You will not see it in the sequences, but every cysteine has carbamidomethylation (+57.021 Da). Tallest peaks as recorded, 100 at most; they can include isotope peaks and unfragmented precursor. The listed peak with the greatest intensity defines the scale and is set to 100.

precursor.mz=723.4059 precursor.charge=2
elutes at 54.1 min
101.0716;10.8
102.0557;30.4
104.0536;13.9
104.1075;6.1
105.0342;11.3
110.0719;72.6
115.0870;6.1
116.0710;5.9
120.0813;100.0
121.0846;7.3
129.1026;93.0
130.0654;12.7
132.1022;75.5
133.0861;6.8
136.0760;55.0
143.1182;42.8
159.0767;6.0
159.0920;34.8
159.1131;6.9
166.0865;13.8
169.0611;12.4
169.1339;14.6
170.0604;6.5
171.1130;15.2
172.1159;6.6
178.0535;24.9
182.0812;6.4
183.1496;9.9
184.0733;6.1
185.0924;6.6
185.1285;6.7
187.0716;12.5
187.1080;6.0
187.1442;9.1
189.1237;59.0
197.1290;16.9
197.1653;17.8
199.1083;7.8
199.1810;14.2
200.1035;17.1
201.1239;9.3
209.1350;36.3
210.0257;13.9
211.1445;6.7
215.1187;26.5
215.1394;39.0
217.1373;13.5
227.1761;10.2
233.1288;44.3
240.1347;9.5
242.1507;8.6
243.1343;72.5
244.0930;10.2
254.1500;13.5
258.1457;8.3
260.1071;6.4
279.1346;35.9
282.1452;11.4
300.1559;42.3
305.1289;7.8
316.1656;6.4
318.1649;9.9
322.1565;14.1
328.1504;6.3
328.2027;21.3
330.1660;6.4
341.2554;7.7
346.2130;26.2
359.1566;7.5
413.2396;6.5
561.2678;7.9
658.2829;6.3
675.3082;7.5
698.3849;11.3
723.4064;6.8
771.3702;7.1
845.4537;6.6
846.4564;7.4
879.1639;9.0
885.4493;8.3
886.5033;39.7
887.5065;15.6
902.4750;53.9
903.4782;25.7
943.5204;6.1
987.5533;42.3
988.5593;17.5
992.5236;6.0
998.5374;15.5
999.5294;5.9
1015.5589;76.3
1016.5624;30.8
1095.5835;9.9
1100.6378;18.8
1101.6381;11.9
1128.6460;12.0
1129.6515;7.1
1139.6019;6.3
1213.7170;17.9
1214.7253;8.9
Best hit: KVINNEFGILEGL 99%
PTMs: none | Molecular formula: C66H108N16O20 | Calculated monoisotopic mass: 1444.7926 Da | Bonds covered: 8 of 12 | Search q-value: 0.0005 | Order not fixed by the main ion series: K1-I3, N4-E6
Ions assigned: 120.0813 imm(F), 1015.5589 b9, 132.1022 y1, 189.1237 y2, 902.4750 b8, 300.1559 y3-H2O, 1016.5624 b9 M+1, 102.0557 imm(E), 903.4782 b8 M+1, 998.5374 b9-NH3, 171.1130 y2-H2O, 1128.6460 b10, 698.3849 b6, 318.1649 y3, 885.4493 b8-NH3, 341.2554 b3, 121.0846 imm(F) M+1, 1129.6515 b10 M+1, 723.4064 prec^2+, 211.1445 b2-NH3, 845.4537 b7, 413.2396 y4-H2O

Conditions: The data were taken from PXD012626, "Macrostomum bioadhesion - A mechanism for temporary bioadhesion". This sample is of Macrostomum lignano origin. Digestion was done with Lys-N. How were the spectra acquired? On Q Exactive, using HCD.